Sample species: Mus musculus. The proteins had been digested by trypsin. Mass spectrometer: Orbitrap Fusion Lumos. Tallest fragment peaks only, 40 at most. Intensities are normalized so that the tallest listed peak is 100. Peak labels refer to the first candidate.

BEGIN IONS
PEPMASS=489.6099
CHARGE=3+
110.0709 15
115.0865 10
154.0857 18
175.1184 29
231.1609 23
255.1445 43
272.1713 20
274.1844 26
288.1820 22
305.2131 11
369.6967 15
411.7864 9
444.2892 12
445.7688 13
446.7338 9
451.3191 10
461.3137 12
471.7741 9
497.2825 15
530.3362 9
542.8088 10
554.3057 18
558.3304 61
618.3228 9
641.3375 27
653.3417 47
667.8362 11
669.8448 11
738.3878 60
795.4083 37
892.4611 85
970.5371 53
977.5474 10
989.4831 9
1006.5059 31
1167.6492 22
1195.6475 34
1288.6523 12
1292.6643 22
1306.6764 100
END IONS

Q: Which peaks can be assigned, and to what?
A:
| m/z | ion |
|---|---|
| 175.12 | y1 |
| 231.16 | b1^2 |
| 255.14 | y2-NH3 |
| 272.17 | y2 |
| 288.18 | b2^2 |
| 305.21 | tag ion |
| 369.70 | y7^2 |
| 446.73 | y9^2 |
| 461.31 | b1 |
| 497.28 | y4 |
| 554.31 | y5 |
| 558.33 | b2-NH3 |
| 641.34 | y6 |
| 738.39 | y7 |
| 795.41 | y8 |
| 892.46 | y9 |
| 970.54 | b7 |
| 989.48 | y10-NH3 |
| 1006.51 | y10 |
| 1167.65 | a9 |
| 1195.65 | b9 |

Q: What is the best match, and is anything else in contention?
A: [+304.2071]-RNPGPSGPQPR [99%]

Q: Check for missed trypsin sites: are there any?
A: The chain stayed uncut after R1, which makes 1.

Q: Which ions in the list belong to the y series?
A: y1, y2, y4, y5, y6, y7, y8, y9 and y10.